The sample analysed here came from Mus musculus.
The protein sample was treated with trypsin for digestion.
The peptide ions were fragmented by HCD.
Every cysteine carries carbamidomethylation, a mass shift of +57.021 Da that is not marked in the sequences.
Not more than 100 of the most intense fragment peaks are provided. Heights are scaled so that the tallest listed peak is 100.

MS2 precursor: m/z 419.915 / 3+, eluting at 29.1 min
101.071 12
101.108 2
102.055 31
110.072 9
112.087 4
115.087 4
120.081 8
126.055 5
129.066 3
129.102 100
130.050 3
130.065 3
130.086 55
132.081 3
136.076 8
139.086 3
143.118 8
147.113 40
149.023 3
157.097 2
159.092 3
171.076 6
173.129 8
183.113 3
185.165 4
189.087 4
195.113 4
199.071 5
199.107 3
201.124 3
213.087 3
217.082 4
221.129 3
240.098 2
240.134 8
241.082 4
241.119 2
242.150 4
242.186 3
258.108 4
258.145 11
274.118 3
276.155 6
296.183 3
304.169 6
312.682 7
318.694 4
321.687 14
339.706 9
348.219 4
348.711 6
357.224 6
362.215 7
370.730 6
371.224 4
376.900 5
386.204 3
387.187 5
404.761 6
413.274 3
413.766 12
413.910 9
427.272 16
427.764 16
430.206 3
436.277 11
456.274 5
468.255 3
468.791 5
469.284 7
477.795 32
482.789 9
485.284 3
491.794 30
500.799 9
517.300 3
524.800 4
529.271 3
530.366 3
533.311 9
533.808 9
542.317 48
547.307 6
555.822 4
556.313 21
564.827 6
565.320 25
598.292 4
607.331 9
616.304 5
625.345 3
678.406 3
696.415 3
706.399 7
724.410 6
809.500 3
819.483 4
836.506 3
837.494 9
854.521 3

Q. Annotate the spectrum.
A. 147.11 is y1 +K, 276.16 is y2 +E, 517.30 is y4 +LQ, 376.90 is y9+++, 217.08 is b2 +ES, 321.69 is b5++ +LRR, 371.22 is b6++ +V, 854.52 is b7 +L, 427.76 is b7++, 491.79 is b8++ +Q, 556.31 is b9++ +E, 129.10 is y1-H2O, 130.09 is y1-NH3, 258.15 is y2-H2O, 386.20 is y3-H2O, 387.19 is y3-NH3, 456.27 is y7-NH3++, 199.07 is b2-H2O, 468.26 is b4-H2O, 625.35 is b5-NH3, 312.68 is b5-H2O++, 724.41 is b6-NH3, 362.22 is b6-H2O++, 836.51 is b7-H2O, 837.49 is b7-NH3, 482.79 is b8-H2O++, 547.31 is b9-H2O++, 102.06 is a1, 189.09 is a2, 413.91 is prec-H2O+++, 357.22 is internal SLR, 101.07 is imm(Q), 101.11 is imm(K), 112.09 is imm(R-NH3)

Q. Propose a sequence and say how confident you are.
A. ESLRRVLQEK
Probability correct: 0.99
Alternative assignments: nothing close